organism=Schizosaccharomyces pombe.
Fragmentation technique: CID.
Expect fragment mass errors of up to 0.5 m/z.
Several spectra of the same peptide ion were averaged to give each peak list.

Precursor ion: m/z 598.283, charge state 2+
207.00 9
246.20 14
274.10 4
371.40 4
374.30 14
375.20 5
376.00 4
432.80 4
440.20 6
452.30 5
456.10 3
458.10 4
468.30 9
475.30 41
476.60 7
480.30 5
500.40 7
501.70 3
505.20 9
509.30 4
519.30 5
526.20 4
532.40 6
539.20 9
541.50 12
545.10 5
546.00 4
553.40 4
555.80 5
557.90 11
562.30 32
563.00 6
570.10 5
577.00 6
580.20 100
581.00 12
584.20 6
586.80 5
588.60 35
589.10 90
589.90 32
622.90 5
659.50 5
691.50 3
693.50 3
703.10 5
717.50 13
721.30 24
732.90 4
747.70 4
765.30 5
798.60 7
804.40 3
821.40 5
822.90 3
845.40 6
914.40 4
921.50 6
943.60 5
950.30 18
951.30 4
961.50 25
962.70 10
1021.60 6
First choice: AYDEELTQAR, high, 99%
Formula: C50H78N14O20
Calculated monoisotopic mass: 1194.5517 Da
Explained intensity: 34%
Backbone bonds with an ion: 6 of 9
Residues the ladder does not order: A1-Y2, D3-E4, E5-L6
Ion assignments:
* 246.20 = y2
* 374.30 = y3
* 475.30 = y4
* 589.10 = p-H2O^2+
* 717.50 = y6
* 721.30 = b6
* 804.40 = b7-H2O
* 950.30 = b8
* 951.30 = b8 13C
* 961.50 = y8
* 1021.60 = b9